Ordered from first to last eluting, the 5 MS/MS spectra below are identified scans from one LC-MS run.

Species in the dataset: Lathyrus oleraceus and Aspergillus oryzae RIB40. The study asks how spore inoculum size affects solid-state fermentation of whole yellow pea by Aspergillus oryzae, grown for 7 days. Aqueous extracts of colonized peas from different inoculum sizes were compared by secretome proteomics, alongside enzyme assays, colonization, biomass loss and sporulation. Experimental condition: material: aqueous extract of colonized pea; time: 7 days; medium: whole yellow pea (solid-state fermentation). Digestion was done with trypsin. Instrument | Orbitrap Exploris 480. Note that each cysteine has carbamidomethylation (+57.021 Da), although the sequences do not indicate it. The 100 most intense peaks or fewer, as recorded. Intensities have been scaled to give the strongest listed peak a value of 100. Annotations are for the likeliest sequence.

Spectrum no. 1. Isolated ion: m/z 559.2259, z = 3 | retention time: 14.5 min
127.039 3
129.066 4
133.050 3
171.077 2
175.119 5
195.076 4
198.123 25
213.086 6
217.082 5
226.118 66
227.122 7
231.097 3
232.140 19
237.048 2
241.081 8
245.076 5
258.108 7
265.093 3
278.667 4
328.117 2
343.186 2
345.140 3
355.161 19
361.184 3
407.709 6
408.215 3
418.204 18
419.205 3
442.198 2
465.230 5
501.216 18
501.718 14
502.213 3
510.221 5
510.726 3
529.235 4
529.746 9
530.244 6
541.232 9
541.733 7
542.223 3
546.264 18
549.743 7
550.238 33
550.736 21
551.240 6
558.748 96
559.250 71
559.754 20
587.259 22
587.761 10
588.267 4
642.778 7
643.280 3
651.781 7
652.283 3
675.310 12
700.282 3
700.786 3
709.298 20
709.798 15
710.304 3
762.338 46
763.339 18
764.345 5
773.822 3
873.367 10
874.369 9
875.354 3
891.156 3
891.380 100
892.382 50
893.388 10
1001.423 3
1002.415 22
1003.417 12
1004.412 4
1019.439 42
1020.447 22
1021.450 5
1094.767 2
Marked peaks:
175.119 y1
278.667 y4(2+)
343.186 y5(2+)
407.709 y6(2+)
465.230 y7(2+)
529.746 y8(2+)
587.259 y9(2+)
651.781 y10(2+)
709.298 y11(2+)
773.822 y12(2+)
642.778 y10-H2O(2+)
700.282 y11-H2O(2+)
241.081 b2-H2O
231.097 a2
408.215 y6(2+) isotope
530.244 y8(2+) isotope
587.761 y9(2+) isotope
588.267 y9(2+) 2nd isotope
643.280 y10-H2O(2+) isotope
652.283 y10(2+) isotope
700.786 y11-H2O(2+) isotope
709.798 y11(2+) isotope
710.304 y11(2+) 2nd isotope
Peptide candidates:
- EEDEDEDEERQPR - firm
PTMs: none
Order not shown by the fragments: R10-P12

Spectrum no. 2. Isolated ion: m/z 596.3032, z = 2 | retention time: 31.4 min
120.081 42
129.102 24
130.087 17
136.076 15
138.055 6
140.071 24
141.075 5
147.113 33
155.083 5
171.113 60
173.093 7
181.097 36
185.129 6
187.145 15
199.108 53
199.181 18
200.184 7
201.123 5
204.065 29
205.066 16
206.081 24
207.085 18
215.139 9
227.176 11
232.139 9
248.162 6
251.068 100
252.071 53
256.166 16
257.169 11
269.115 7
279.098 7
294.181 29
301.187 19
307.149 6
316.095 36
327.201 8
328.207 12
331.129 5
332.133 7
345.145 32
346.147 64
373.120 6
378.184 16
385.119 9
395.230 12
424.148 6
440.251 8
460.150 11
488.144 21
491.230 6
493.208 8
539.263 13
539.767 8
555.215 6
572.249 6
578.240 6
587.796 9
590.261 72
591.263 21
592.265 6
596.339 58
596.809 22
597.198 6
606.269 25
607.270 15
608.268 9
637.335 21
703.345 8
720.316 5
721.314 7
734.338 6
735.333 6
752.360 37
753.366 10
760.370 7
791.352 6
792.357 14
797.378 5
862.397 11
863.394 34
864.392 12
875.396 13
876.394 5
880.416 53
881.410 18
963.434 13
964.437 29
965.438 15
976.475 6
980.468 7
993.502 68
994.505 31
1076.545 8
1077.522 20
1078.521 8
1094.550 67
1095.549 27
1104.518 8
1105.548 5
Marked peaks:
147.113 y1
294.181 y2
395.230 y3
637.335 y5
752.360 y6
880.416 y7
993.502 y8
1094.550 y9
199.108 b2
440.251 b4
797.378 b7
129.102 y1-H2O
130.087 y1-NH3
863.394 y7-NH3
976.475 y8-NH3
1076.545 y9-H2O
1077.522 y9-NH3
539.263 y9-NH3(2+)
181.097 b2-H2O
171.113 a2
587.796 precursor-NH3(2+)
187.145 TL-CO internal
215.139 TL internal
120.081 imm. F
539.767 y9-NH3(2+) isotope
753.366 y6 isotope
864.392 y7-NH3 isotope
994.505 y8 isotope
1078.521 y9-NH3 isotope
1095.549 y9 isotope
Peptide candidates:
- PTLQDNQTFK - firm
PTMs: none
Order not shown by the fragments: N6-Q7

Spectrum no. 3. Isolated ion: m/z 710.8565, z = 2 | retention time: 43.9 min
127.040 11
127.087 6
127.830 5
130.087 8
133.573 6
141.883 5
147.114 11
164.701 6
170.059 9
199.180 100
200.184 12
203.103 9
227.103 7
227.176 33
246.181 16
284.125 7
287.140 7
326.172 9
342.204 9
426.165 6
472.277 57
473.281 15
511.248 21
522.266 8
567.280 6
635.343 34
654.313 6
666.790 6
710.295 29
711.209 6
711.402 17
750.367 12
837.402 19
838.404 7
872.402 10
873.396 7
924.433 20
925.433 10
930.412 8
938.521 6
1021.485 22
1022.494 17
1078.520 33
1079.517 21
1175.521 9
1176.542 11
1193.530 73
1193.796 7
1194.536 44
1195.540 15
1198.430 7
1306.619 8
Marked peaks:
147.114 y1
246.181 y2
472.277 y4
635.343 y5
750.367 y6
837.402 y7
924.433 y8
1021.485 y9
511.248 y9(2+)
1193.530 y11
1306.619 y12
227.176 b2
342.204 b3
130.087 y1-NH3
1175.521 y11-H2O
930.412 b9-H2O
199.180 a2
227.103 PE internal
326.172 PEV internal
200.184 a2 isotope
473.281 y4 isotope
838.404 y7 isotope
925.433 y8 isotope
1022.494 y9 isotope
1194.536 y11 isotope
1195.540 y11 2nd isotope
Peptide candidates:
- LLDGPSSDYPEVK via the M+1 peak - firm
PTMs: none
Order not shown by the fragments: P10-E11

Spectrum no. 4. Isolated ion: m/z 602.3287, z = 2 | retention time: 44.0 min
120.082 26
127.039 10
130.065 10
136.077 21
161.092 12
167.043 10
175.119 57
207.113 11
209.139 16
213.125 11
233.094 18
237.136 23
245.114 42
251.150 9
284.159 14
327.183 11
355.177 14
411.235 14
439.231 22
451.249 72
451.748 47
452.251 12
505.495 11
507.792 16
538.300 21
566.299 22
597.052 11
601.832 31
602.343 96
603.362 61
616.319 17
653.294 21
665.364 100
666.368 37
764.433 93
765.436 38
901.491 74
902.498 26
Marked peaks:
175.119 y1
566.299 y4
665.364 y5
764.433 y6
901.491 y7
451.249 y7(2+)
507.792 y8(2+)
439.231 b4
538.300 b5
284.159 b3-H2O
161.092 a2
411.235 a4
601.832 precursor(2+)
209.139 HV-CO internal
237.136 HV internal
251.150 IH internal
136.077 imm. Y
451.748 y7(2+) isotope
452.251 y7(2+) 2nd isotope
666.368 y5 isotope
765.436 y6 isotope
902.498 y7 isotope
Peptide candidates:
- STIHVVYLDR via the M+1 peak - firm
PTMs: none
Order not shown by the fragments: S1-T2, Y7-D9

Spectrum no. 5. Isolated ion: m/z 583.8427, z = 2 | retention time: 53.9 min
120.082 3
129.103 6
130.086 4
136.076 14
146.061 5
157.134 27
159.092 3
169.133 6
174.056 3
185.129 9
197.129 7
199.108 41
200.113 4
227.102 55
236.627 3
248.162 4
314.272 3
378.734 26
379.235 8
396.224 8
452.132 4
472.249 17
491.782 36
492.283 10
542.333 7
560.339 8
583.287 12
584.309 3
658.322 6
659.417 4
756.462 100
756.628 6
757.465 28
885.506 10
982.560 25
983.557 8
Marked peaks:
248.162 y2
560.339 y5
659.417 y6
756.462 y7
378.734 y7(2+)
885.506 y8
982.560 y9
491.782 y9(2+)
185.129 b2
129.103 y1-H2O
130.086 y1-NH3
542.333 y5-H2O
157.134 a2
169.133 PV-CO internal
197.129 PV internal
199.108 PE-CO internal
227.102 PE internal
396.224 PVQA internal
200.113 PE-CO internal isotope
379.235 y7(2+) isotope
492.283 y9(2+) isotope
757.465 y7 isotope
983.557 y9 isotope
Peptide candidates:
- ALPEPVQALTK - firm
PTMs: none
Order not shown by the fragments: A1-L2, Q7-L9, T10-K11